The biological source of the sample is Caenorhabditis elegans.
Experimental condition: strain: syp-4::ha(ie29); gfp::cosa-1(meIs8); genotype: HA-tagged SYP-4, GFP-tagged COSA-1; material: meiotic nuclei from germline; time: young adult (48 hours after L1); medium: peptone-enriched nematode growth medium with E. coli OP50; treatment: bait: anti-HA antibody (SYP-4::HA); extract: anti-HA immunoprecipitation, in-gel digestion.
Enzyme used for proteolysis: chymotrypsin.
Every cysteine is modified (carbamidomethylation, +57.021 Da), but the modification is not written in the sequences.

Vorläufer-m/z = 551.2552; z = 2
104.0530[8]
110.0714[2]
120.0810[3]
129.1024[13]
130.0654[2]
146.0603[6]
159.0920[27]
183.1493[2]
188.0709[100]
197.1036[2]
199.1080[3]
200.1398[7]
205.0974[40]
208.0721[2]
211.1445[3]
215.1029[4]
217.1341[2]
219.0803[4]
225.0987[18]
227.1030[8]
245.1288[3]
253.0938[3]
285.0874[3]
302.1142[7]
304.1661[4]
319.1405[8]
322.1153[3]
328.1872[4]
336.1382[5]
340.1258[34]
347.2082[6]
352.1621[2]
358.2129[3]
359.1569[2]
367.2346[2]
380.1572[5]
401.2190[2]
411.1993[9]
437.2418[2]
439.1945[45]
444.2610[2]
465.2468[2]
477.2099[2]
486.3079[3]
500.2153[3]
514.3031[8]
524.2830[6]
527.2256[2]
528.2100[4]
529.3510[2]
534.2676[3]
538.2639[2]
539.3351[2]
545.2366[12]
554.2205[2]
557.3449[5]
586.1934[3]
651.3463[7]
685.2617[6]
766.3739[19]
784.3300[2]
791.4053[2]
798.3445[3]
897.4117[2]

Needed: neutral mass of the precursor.
1100.496 Da, calculated as (m/z − 1.00728) × 2.

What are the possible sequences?
SHDVIVDMW
Match confidence: secure

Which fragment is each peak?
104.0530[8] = Imm-M
110.0714[2] = Imm-H
120.0810[3] = ?
129.1024[13] = ?
130.0654[2] = ?
146.0603[6] = ?
159.0920[27] = Imm-W
183.1493[2] = ?
188.0709[100] = ?
197.1036[2] = a2
199.1080[3] = ?
200.1398[7] = ?
205.0974[40] = y1
208.0721[2] = ?
211.1445[3] = ?
215.1029[4] = int. DV
217.1341[2] = ?
219.0803[4] = ?
225.0987[18] = b2
227.1030[8] = ?
245.1288[3] = ?
253.0938[3] = int. HD
285.0874[3] = ?
302.1142[7] = ?
304.1661[4] = ?
319.1405[8] = ?
322.1153[3] = b3-H2O
328.1872[4] = int. DVI
336.1382[5] = y2
340.1258[34] = b3
347.2082[6] = ?
352.1621[2] = int. HDV
358.2129[3] = ?
359.1569[2] = ?
367.2346[2] = ?
380.1572[5] = ?
401.2190[2] = ?
411.1993[9] = a4
437.2418[2] = ?
439.1945[45] = b4
444.2610[2] = ?
465.2468[2] = int. HDVI
477.2099[2] = ?
486.3079[3] = ?
500.2153[3] = ?
514.3031[8] = ?
524.2830[6] = ?
527.2256[2] = ?
528.2100[4] = ?
529.3510[2] = ?
534.2676[3] = b5-H2O
538.2639[2] = ?
539.3351[2] = ?
545.2366[12] = ?
554.2205[2] = ?
557.3449[5] = ?
586.1934[3] = ?
651.3463[7] = b6
685.2617[6] = ?
766.3739[19] = b7
784.3300[2] = ?
791.4053[2] = ?
798.3445[3] = ?
897.4117[2] = b8

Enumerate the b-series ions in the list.
b2, b3, b4, b6, b7 and b8.

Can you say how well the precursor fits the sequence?
From the calculated m/z, 551.2553, an error of -0.2 ppm follows.

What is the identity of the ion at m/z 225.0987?
The signal at m/z 225.0987 corresponds to b2, namely the first 2 residues (SH), charge 1+.